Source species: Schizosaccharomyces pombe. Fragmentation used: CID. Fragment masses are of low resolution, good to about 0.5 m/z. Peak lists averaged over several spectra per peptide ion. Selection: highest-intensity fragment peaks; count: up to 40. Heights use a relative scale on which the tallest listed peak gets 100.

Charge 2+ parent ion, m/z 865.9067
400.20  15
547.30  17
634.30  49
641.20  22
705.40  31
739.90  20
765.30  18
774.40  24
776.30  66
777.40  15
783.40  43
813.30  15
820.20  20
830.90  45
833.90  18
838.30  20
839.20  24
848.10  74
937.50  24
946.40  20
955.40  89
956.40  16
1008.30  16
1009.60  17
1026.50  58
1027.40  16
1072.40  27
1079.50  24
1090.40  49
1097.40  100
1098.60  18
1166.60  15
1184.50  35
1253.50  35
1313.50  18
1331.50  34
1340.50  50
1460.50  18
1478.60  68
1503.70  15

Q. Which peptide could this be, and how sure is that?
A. VGAYSYGSGLAASFFSF, probability 99%

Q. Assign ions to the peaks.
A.
  400.20 y3
  547.30 y4
  634.30 y5
  705.40 y6
  776.30 y7
  946.40 y9
  1090.40 y11
  1253.50 y12
  1340.50 y13
  1503.70 y14
  641.20 b6
  955.40 b10
  1026.50 b11
  1097.40 b12
  1184.50 b13
  1331.50 b14
  1478.60 b15
  1072.40 y11-H2O
  937.50 b10-H2O
  1079.50 b12-H2O
  1166.60 b13-H2O
  1313.50 b14-H2O
  777.40 y7 13C
  956.40 b10 13C
  1027.40 b11 13C
  1098.60 b12 13C